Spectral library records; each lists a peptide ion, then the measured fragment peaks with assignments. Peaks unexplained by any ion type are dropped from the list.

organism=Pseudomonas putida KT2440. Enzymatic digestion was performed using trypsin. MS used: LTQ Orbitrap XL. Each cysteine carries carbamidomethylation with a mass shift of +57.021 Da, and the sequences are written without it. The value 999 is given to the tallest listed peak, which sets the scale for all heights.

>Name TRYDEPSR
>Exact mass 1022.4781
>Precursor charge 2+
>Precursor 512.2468
665.285|765 [b5];536.246|999 [b4];503.739|375 [prec-17^2+];503.240|289 [prec-18^2+];488.246|826 [y4];
461.725|351 [y7^2+];359.203|980 [y3];342.177|64 [y3-17];241.129|362 [b2-17];175.119|728 [y1];
74.061|120 [a1]
How sure: 0.99